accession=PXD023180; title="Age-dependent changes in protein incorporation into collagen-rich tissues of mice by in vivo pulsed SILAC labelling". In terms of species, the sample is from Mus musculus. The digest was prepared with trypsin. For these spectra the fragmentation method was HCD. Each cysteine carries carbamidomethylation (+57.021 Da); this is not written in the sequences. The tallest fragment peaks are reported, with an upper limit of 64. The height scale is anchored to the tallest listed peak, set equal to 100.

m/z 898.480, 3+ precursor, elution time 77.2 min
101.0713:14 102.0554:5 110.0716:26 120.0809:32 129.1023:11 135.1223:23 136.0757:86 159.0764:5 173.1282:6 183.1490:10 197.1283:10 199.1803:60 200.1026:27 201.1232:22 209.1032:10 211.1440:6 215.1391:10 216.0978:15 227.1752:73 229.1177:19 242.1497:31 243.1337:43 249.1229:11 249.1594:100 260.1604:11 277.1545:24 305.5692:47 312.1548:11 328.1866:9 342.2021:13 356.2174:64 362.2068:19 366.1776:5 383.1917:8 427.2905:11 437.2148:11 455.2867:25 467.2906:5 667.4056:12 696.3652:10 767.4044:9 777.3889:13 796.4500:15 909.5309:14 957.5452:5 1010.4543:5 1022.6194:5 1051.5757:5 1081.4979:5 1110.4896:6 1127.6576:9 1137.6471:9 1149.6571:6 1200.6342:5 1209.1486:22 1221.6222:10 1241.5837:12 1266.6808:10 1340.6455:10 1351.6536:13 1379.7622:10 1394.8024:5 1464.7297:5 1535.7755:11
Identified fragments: {"y4": 467.2906, "y6": 667.4056, "y7": 796.4500, "y8": 909.5309, "y9": 1022.6194, "y10": 1137.6471, "y11": 1266.6808, "y12": 1379.7622, "y21^2+": 1209.1486, "b2": 277.1545, "y1-18": 135.1223, "y21-17^2+": 1200.6342, "a2": 249.1594, "DVL internal": 328.1866, "VLE internal": 342.2021, "ILE internal": 356.2174, "Imm-E": 102.0554, "Imm-Y": 136.0757}
Candidates, best first:
1. YITNTDVLEMK[+6.0201]LEDILESINSIK[+6.0201], very likely
Mods: a heavy SILAC label on K11 and a heavy SILAC label on K23; Theoretical neutral mass: 2692.4284 Da; Explained intensity: 37%; Bonds covered: 9 of 22; Taxon: Mus musculus; Observed mass: 2692.418 Da; Order not shown by the fragments: Y1-I2, T3-K11, S18-I19, N20-K23